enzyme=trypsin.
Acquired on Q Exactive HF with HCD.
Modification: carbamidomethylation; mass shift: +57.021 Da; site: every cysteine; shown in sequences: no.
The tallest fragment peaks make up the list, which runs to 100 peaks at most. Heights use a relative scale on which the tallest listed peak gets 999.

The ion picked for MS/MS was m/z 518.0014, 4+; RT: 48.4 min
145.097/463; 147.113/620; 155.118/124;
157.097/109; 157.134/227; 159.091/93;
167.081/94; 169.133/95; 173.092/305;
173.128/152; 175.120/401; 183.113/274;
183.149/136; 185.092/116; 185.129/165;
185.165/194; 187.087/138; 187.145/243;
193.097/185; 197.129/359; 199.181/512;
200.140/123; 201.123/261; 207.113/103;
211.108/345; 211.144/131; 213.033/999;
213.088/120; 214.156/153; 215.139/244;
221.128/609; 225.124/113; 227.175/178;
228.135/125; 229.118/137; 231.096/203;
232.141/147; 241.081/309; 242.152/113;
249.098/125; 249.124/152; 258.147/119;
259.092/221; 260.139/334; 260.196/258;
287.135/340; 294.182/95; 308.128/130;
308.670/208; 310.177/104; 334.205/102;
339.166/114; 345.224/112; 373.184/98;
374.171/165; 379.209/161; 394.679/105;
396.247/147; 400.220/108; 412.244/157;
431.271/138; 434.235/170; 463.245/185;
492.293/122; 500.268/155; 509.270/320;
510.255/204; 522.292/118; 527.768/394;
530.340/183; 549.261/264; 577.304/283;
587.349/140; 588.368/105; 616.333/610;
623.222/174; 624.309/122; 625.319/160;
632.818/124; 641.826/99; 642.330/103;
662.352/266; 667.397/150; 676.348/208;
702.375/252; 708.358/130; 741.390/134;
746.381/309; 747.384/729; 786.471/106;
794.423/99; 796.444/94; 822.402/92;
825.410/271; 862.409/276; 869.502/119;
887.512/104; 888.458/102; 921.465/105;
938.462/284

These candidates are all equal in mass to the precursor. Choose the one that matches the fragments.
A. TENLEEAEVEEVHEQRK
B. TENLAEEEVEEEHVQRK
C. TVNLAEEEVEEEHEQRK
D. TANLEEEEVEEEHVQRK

Answer: D
The counts of b and y ions that match are 8 for A, 11 for B, 3 for C and 13 for D.

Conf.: 0.99
Fragment annotation: 147.113 y1, 145.097 a2, 527.768 y8 2+, 287.135 b3, 173.092 b2, 577.304 y9 2+, 463.245 y7 2+, 530.340 y4, 667.397 y5, 431.271 y3, 632.818 y10-H2O 2+, 400.220 b4, 642.330 y10 2+ isotope, 334.205 y5 2+, 641.826 y10 2+, 796.444 y6